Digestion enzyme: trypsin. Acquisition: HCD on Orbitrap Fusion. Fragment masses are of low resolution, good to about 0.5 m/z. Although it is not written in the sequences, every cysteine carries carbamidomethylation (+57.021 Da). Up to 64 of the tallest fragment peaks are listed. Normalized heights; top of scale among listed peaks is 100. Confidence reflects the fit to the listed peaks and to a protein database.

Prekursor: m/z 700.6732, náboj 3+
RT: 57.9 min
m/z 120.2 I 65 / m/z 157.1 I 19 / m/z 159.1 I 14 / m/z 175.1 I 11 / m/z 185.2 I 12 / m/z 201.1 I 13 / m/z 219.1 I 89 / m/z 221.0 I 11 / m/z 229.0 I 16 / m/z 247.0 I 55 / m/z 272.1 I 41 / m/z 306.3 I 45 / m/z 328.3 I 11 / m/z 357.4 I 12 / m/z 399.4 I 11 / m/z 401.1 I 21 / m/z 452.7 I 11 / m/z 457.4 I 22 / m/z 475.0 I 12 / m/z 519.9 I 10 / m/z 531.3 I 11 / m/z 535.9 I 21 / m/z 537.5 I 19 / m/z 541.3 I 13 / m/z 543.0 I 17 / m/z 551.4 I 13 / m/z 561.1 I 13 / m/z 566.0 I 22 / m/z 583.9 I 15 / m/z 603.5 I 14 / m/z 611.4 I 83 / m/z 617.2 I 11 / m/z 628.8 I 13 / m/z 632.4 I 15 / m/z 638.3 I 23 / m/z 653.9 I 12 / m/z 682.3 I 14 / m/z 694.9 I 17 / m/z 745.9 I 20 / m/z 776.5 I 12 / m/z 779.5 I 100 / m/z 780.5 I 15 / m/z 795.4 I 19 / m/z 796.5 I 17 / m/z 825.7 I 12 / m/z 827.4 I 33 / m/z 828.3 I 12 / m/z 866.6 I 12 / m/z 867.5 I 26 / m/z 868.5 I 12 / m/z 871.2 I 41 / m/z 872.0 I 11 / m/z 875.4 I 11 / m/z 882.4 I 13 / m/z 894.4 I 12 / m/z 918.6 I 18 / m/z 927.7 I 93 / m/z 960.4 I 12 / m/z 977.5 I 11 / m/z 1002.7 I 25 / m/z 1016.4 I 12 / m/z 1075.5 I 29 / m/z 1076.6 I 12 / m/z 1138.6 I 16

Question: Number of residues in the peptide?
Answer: 19 residues.

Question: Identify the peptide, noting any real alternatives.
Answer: FVLSYGASHEDDPAPIEPR (very strong, 99%)

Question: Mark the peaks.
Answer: immonium F at 120.2; y1-H2O+ at 157.1; y1+ at 175.1; y3++ at 201.1; a2+ at 219.1; b2-H2O+ at 229.0; b2+ at 247.0; y2+ at 272.1; y5++ at 306.3; y3+ at 401.1; y5+ at 611.4; y11++ at 638.3; y6+ at 682.3; prec-H2O+++ at 694.9; y7+ at 779.5; y7+ isotope at 780.5; y15++ at 827.4; y16++ at 871.2; y8+ at 894.4; y17++ at 927.7; y10+ at 1138.6